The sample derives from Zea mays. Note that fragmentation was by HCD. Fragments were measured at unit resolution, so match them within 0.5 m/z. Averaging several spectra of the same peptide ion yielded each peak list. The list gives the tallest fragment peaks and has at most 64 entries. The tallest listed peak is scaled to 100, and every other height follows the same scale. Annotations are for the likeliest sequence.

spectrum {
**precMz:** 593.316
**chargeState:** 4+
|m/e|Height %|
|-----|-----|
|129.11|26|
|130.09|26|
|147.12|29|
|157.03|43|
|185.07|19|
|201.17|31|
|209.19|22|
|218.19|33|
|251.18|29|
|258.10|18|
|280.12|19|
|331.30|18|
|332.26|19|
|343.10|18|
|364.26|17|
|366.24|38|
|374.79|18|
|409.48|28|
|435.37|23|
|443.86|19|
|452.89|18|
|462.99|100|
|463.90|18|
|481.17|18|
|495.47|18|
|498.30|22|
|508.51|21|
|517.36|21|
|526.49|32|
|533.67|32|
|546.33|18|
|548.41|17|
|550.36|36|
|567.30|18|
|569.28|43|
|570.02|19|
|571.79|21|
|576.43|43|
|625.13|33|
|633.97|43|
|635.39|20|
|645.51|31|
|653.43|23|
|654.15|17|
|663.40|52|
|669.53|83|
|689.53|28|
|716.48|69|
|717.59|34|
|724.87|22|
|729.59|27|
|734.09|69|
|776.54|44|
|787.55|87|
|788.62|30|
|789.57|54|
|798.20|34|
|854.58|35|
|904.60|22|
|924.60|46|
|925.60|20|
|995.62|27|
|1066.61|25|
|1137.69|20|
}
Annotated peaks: y1-H2O 129.11; y1 147.12; b2 185.07; y2 218.19; y3 331.30; b6²⁺ 332.26; b8²⁺ 452.89; y9²⁺ 462.99; b9²⁺ 517.36; y11²⁺ 533.67; y5 546.33; b5 550.36; y12²⁺ 569.28; y13²⁺ 633.97; a6 635.39; y6 645.51; b6 663.40; y14²⁺ 669.53; y7 716.48; y7+i 717.59; y21³⁺ 729.59; y15²⁺ 734.09; b7 776.54; y8 787.55; y8+i 788.62; y16²⁺ 798.20; y17²⁺ 854.58; b8 904.60; y9 924.60; y9+i 925.60; y10 995.62; y11 1066.61; y12 1137.69
Possible identities:
* SPDLHLLQEAEAAAHAAVNTLAK (prob. 0.99)
Mods: none
Calculated mass: 2369.2339 Da
Cleavages seen: 18 of 22
Order taken from the database: S1-P2, D3-H5, N19-T20